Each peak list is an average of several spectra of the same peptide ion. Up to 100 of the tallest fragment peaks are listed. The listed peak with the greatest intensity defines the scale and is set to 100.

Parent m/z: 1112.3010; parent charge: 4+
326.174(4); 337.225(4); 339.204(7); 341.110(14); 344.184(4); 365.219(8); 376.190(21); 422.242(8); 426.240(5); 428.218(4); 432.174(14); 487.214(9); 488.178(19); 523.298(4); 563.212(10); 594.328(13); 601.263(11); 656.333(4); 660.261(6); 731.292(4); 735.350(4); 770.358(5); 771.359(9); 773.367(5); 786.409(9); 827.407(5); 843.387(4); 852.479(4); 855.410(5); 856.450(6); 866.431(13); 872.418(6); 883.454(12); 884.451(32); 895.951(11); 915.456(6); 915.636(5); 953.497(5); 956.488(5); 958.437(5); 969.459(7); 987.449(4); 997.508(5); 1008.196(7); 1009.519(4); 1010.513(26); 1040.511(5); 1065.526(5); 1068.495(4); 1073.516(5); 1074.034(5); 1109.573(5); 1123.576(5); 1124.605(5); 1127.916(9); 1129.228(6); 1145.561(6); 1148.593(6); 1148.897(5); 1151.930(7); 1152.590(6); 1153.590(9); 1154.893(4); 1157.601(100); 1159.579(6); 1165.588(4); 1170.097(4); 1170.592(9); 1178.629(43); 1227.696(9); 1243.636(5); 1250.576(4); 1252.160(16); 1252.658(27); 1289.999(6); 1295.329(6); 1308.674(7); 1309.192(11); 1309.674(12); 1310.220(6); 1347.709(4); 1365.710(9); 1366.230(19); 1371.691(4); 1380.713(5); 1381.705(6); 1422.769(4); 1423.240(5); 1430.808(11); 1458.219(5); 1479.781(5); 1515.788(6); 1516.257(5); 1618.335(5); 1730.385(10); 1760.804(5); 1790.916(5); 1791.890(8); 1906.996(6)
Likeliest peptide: TTNDMPIVDPQGFDALN(+0.98)LFPLQINPHFTNALPEGHKGETR (0.80); TTNDMPIVDPQGFDALNLFPLQIN(+0.98)PHFTNALPEGHKGETR (0.05)
The peaks do not settle the modification site.
From protein: Peptidase E (pepE, P0A7C6)
Assignments (top candidate):
- y21++, 1178.629
- y22++ isotope, 1252.658
- y9+, 1010.513
- N(+0.98)LF internal, 376.190
- y24++, 1366.230
- y22++, 1252.160
- b4+, 432.174
- y16++, 895.951
- y31++, 1730.385
- b5+, 563.212
- y21-NH3++ isotope, 1170.592
- y16+ isotope, 1791.890
- b9-H2O+, 969.459
- PLQ internal, 339.204
- y12+, 1308.674
- b6+, 660.261
- y35+++, 1295.329
- y27++, 1515.788
- b8+, 872.418
- y10+, 1123.576
- y19++ isotope, 1074.034
- y14-NH3++, 770.358
- b7+, 773.367
- b8-NH3+, 855.410
- b29-NH3++, 1618.335
- y26++, 1458.219
- y22-NH3++, 1243.636
- y16+, 1790.916
- y19++, 1073.516
- y25++, 1422.769
- y18++, 1009.519
- y21-NH3++, 1170.097
- b9+, 987.449

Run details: Organism of origin: Escherichia coli. The spectra were recorded with HCD fragmentation.